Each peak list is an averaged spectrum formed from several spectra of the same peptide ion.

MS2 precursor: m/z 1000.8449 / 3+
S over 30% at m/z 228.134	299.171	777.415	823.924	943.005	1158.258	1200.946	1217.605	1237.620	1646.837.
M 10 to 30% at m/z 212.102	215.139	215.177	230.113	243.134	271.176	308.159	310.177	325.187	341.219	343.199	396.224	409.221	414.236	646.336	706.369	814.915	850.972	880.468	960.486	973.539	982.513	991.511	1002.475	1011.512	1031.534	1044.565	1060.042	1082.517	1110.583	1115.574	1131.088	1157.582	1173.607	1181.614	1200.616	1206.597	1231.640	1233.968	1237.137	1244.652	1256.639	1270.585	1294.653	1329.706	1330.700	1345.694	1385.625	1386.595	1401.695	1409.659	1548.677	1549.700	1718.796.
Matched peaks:
| m/z | ion |
|---|---|
| 310.177 | y2 |
| 777.415 | y7 |
| 1217.605 | y11 |
| 1330.700 | y12 |
| 1237.620 | y23^2+ |
| 230.113 | b2 |
| 343.199 | b3 |
| 414.236 | b4 |
| 1044.565 | b10 |
| 212.102 | b2-H2O |
| 325.187 | b3-H2O |
| 396.224 | b4-H2O |
| 228.134 | internal-VAG |
| 341.219 | internal-LVAG |
Sequence: QTLAISTDTLVAGNHF(deam)LPDIDPADLAYK
Chance of being right: 90%
Other candidates: -
Modifications: deamidation on F16; Molecular formula: C135H210N32O45; Calculated mass: 2999.5128 Da; Bonds covered: 9 of 27; Source protein: Thiamine-monophosphate kinase (thiL, P0AGG0); Position in protein: 40-67

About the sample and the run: Origin (species): Escherichia coli. Peptides were fragmented with HCD.